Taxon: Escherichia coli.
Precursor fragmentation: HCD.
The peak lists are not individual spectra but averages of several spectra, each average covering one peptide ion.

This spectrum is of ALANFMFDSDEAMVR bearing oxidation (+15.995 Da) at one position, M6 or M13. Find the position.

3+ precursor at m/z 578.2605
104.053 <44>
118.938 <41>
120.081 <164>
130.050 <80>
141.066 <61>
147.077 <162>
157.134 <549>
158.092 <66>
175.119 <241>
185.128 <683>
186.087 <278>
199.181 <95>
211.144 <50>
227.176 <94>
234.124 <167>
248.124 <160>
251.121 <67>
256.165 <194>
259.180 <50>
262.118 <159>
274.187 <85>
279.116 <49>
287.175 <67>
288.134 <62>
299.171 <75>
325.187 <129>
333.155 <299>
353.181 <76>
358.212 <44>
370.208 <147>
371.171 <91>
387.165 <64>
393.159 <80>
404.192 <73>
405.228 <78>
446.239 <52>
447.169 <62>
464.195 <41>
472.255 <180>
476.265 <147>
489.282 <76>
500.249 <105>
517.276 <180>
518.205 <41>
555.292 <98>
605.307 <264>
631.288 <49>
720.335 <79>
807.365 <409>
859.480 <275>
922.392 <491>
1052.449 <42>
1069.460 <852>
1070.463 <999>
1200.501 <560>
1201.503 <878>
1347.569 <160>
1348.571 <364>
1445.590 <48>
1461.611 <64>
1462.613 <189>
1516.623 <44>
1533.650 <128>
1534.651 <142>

A fit to y7 at 807.365, y8 at 922.392 and y9 at 1069.460 is obtained with M6 and not with M13. Modified at M6: ALANFM(ox)FDSDEAMVR.

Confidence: secure
Assignments: 1070.463 [y9 M+1], 1069.460 [y9], 185.128 [b2], 157.134 [a2], 922.392 [y8], 807.365 [y7], 333.155 [ANF internal], 186.087 [AN internal], 605.307 [y5], 175.119 [y1], 256.165 [b3], 517.276 [b5], 234.124 [NF-CO internal], 120.081 [imm F], 262.118 [NF internal], 476.265 [y4], 370.208 [b4], 500.249 [b5-NH3], 274.187 [y2], 720.335 [y6], 405.228 [y3], 353.181 [b4-NH3], 489.282 [a5], 299.171 [LAN internal], 158.092 [y1-NH3], 446.239 [LANF internal], 104.053 [imm M]